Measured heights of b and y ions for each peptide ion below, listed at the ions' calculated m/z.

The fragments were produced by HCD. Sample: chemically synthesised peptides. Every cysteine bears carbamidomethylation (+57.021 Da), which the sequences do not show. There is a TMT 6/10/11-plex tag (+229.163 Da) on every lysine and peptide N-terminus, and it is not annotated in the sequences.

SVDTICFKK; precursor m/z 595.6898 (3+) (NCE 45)
317.202 48 b_1+
367.270 3 y_2++
376.276 44 y_1+
416.271 16 b_2+
440.805 4 y_3++
520.820 12 y_4++
531.298 100 b_3+
627.886 10 y_6++
632.345 51 b_4+
685.399 4 y_7++
733.534 8 y_2+
734.934 2 y_8++
745.429 21 b_5+
880.602 5 y_3+
905.460 18 b_6+
1040.633 13 y_4+
1052.528 5 b_7+
1153.717 3 y_5+

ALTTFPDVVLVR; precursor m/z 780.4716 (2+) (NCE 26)
175.119 30 y_1+
274.187 3 y_2+
301.207 33 b_1+
387.271 4 y_3+
414.291 32 b_2+
486.340 2 y_4+
515.339 23 b_3+
585.408 100 y_5+
616.387 17 b_4+
700.435 2 y_6+
763.455 33 b_5+
797.488 25 y_7+
944.556 16 y_8+
975.535 75 b_7+
1045.604 20 y_9+
1074.603 8 b_8+
1146.652 31 y_10+
1173.672 12 b_9+
1259.736 23 y_11+
1385.824 14 b_11+

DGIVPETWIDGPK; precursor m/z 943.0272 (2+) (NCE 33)
345.197 90 b_1+
376.276 17 y_1+
402.219 8 b_2+
473.328 17 y_2+
515.303 30 b_3+
530.350 100 y_3+
614.371 43 b_4+
636.345 1 y_9++
645.377 15 y_4+
758.461 6 y_5+
840.466 6 b_6+
941.514 5 b_7+
944.540 5 y_6+
1045.588 5 y_7+
1127.593 4 b_8+
1240.677 3 b_9+
1271.683 18 y_9+
1355.704 12 b_10+
1370.752 2 y_10+
1412.726 1 b_11+
1540.857 7 y_12+

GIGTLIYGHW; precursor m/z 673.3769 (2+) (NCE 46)
205.097 2 y_1+
287.192 19 b_1+
342.156 11 y_2+
399.178 2 y_3+
400.276 16 b_2+
457.297 28 b_3+
558.345 100 b_4+
562.241 1 y_4+
671.429 72 b_5+
784.513 23 b_6+
947.576 3 b_7+
1004.598 2 b_8+

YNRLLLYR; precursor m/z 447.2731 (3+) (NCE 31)
175.119 86 y_1+
226.137 5 y_3++
282.679 5 y_4++
332.192 76 b_3++
338.182 36 y_2+
388.734 14 b_4++
393.234 40 b_1+
417.271 7 y_6++
445.276 55 b_5++
451.266 91 y_3+
474.293 10 y_7++
501.819 95 b_6++
507.276 21 b_2+
564.350 100 y_4+
583.350 67 b_7++
677.434 62 y_5+
889.546 3 b_5+
1002.630 7 b_6+

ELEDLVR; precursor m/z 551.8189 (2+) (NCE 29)
175.119 55 y_1+
274.187 3 y_2+
359.213 12 b_1+
387.271 94 y_3+
472.297 4 b_2+
502.298 15 y_4+
601.339 15 b_3+
631.341 3 y_5+
716.366 100 b_4+
744.425 11 y_6+
829.450 39 b_5+
928.519 26 b_6+

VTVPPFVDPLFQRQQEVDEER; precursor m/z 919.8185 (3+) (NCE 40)
175.119 41 y_1+
304.162 38 y_2+
329.239 37 b_1+
430.286 83 b_2+
433.204 42 y_3+
529.355 60 b_3+
548.231 6 y_4+
647.299 10 y_5+
658.813 1 y_10++
732.347 2 y_11++
776.342 5 y_6+
837.416 100 y_13++
870.529 7 b_6+
904.401 5 y_7+
1032.459 9 y_8+
1066.524 2 y_17++
1084.624 7 b_8+
1115.050 6 y_18++
1673.824 2 y_13+